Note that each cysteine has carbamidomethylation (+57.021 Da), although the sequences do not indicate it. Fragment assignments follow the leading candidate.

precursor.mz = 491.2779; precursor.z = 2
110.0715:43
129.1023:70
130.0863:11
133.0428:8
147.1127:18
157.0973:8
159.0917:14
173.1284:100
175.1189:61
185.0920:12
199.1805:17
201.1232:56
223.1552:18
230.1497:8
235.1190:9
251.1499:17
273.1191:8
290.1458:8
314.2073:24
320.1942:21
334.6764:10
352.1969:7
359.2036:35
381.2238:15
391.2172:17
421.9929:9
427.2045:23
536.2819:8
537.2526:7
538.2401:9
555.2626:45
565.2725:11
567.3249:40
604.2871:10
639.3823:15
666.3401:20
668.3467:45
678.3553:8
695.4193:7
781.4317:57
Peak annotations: 175.1189 y_1, 290.1458 y_2, 427.2045 y_3, 555.2626 y_4, 668.3467 y_5, 334.6764 y_5++, 781.4317 y_6, 391.2172 y_6++, 201.1232 b_2, 314.2073 b_3, 273.1191 y_2-NH3, 537.2526 y_4-H2O, 538.2401 y_4-NH3, 173.1284 a_2, 110.0715 imm. H
Matches: {"SILLQHDR": "99%"}
Mods: none
Chemical formula: C42H72N14O13
Mass error: +0.9 ppm
Share of listed intensity explained: 55%
Backbone bonds with an ion: 6 of 7
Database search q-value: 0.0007
Neutral mass: 980.541 Da

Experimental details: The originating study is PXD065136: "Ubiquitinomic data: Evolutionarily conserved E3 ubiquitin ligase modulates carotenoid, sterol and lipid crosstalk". Derived from Phaffia rhodozyma. Sample conditions: strain: CBS 6938; genotype: wild type; material: cells; time: 12 h culture; extract: K-ε-GG ubiquitin remnant peptide enrichment. The digesting enzyme was trypsin. MS instrument: Q Exactive HF-X | fragmentation: HCD.